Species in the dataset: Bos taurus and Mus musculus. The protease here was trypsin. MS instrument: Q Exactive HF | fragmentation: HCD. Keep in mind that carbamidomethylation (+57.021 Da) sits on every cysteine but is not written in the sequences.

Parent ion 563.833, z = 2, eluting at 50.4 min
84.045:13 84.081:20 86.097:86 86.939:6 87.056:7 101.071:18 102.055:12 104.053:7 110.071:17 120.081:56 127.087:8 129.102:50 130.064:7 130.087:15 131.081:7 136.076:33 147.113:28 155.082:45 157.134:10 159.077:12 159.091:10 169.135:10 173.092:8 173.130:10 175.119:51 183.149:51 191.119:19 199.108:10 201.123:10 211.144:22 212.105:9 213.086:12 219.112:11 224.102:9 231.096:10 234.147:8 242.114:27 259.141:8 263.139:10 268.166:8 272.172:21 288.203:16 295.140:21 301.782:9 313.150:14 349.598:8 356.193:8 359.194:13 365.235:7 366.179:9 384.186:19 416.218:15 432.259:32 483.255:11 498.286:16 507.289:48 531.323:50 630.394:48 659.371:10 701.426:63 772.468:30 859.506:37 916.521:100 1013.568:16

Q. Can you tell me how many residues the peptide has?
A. Length: 12 residues.

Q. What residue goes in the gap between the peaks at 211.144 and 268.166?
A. Gap 57.022: glycine (G), residue mass 57.021.

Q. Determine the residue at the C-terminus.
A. Arginine, written R.

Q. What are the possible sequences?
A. LPGSAAVVGVTR, 99%

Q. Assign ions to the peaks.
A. 86.10 is immonium L/I, 127.09 is internal-PG-CO, 131.08 is internal-SA-CO, 155.08 is internal-PG, 159.08 is internal-SA, 173.13 is internal-VT-CO, 175.12 is y1, 183.15 is a2, 201.12 is internal-VT, 211.14 is b2, 224.10 is internal-PGS-H2O, 242.11 is internal-PGS, 259.14 is y2-NH3, 268.17 is b3, 313.15 is internal-PGSA, 384.19 is internal-PGSAA, 432.26 is y4, 483.26 is internal-PGSAAV, 498.29 is y11-H2O++, 507.29 is y11++, 531.32 is y5, 630.39 is y6, 701.43 is y7, 772.47 is y8, 859.51 is y9, 916.52 is y10, 1013.57 is y11

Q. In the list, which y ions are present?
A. y1, y4, y5, y6, y7, y8, y9, y10 and y11.